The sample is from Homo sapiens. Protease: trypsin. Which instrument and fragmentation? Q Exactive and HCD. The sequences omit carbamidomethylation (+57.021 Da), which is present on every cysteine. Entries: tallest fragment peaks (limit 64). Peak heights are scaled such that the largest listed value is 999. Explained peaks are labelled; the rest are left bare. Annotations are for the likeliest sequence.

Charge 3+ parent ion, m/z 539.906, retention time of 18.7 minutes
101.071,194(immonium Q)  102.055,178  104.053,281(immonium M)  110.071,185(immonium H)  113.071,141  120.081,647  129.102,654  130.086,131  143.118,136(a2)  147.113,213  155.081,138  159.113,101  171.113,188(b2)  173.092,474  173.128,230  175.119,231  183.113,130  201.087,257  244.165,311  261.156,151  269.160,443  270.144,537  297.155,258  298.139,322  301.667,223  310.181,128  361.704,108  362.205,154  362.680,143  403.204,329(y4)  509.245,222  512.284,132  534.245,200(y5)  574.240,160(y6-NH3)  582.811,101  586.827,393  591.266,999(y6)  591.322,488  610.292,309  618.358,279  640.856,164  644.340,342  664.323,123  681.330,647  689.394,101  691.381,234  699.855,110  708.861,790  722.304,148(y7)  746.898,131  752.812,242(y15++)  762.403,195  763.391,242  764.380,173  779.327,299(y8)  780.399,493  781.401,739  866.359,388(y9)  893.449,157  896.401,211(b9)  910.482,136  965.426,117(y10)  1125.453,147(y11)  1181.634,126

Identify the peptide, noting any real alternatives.
IGQGHCVSGMGMGRGN
How sure: 0.99

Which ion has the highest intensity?
m/z: 591.266 | Ion: y6 | Description: the last 6 residues (GMGRGN), charge 1+

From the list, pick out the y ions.
y4, y5, y6, y7, y8, y9, y10, y11 and y15.

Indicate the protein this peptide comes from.
Fibrillin-1 (FBN1, P35555), residues 2681 to 2696.